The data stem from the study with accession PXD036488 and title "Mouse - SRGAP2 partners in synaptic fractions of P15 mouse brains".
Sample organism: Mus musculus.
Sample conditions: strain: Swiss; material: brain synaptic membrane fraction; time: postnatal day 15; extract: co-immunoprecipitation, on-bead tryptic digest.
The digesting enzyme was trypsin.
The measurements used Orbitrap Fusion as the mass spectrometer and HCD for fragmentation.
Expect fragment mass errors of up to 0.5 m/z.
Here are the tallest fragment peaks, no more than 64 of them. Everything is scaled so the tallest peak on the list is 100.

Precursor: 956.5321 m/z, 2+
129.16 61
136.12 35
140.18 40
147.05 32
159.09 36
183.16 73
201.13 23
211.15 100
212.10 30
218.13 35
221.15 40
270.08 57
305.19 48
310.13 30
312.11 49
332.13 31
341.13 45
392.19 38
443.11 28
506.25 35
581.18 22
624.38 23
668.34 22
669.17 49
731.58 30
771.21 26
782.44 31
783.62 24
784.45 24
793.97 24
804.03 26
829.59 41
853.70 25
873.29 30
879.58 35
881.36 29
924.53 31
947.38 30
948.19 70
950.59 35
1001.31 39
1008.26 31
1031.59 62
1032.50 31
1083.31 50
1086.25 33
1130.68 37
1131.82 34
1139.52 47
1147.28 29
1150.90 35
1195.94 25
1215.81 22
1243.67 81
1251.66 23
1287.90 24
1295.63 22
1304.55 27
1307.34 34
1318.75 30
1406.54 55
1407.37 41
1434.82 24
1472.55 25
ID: IARLYLVSDVLYNSSAK
Chance of being right: 99%
Mods: none
Molecular formula: C87H142N22O26
Cleavages seen: 11 of 16
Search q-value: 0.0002
Species: Mus musculus
Neutral mass: 1911.050 Da
Residues the ladder does not order: I1-R3, L4-Y5, L6-V7, S8-D9
Fragment matches:
147.05  y1 +K
218.13  y2 +A
305.19  y3 +S
392.19  y4 +S
506.25  y5 +N
669.17  y6 +Y
782.44  y7 +L
881.36  y8 +V
1295.63  y12
341.13  b3 +IAR
829.59  b7
1031.59  b9 +SD
1130.68  b10 +V
1243.67  b11 +L
129.16  y1-H2O
201.13  y2-NH3
1215.81  a11
947.38  p-H2O 2+
136.12  imm Y
1032.50  b9 isotope